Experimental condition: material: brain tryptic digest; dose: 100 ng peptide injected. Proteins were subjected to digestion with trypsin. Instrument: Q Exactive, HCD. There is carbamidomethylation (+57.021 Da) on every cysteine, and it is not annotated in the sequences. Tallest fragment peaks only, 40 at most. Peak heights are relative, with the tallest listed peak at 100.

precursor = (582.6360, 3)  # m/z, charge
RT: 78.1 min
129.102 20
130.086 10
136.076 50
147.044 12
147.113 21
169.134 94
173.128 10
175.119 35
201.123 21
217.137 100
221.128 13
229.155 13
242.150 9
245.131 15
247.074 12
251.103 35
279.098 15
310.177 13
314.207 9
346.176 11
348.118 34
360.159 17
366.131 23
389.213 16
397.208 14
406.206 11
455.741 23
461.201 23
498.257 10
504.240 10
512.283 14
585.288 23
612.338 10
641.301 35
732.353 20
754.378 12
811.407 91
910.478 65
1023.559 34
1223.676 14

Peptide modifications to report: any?
The answer is no.

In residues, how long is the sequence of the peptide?
Residue count: 15.

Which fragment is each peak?
175.119: y1, 389.213: y3, 504.240: y4, 641.301: y5, 754.378: y6, 811.407: y7, 406.206: y7(2+), 910.478: y8, 455.741: y8(2+), 1023.559: y9, 512.283: y9(2+), 1223.676: y11, 612.338: y11(2+), 245.131: b2, 360.159: b3, 217.137: a2, 173.128: internal-SL-CO, 201.123: internal-SL, 247.074: internal-MD, 251.103: internal-YS, 279.098: internal-DY, 314.207: internal-SLL, 348.118: internal-DYS-H2O, 366.131: internal-DYS, 136.076: Y immonium

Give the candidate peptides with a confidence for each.
IMDYSLLVGIHDVDR (confidence 0.99)